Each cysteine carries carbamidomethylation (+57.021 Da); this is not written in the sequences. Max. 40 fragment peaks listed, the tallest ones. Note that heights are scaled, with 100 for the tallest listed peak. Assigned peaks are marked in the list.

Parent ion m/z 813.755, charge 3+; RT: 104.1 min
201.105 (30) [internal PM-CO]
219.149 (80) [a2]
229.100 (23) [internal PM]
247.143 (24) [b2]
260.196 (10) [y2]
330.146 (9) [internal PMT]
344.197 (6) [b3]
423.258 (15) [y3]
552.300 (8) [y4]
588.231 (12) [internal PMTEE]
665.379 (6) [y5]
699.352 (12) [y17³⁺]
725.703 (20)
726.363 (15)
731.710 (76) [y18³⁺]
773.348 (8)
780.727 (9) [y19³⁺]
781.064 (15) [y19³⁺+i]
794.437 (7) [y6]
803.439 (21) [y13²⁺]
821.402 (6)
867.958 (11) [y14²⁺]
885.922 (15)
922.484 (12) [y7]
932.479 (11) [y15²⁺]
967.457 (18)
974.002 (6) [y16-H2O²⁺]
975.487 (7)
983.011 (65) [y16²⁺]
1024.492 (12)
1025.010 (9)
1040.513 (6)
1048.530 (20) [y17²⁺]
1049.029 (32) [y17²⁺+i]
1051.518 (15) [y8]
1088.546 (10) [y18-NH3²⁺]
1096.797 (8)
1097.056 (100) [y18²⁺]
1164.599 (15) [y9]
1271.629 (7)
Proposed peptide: VFPMTEEGKQKLEQELEYLK
Probability: 99%
Mods: none; Monoisotopic mass: 2438.2403 Da; Cleavages seen: 15 of 19; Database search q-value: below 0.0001; From protein: Transcription elongation factor GreA (greA, A0ABM5LZL2); Residues: 6-25; Protein's organism: Bacillus atrophaeus; Precursor neutral mass: 2438.243 Da

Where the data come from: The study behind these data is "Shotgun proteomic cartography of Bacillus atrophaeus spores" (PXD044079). Taxon: Bacillus atrophaeus ATCC 9372. Sample conditions: strain: ATCC 9372; material: spores; extract: SDS-PAGE single band, trypsin digest. Protease for the digest: trypsin. Data acquired on Q Exactive HF.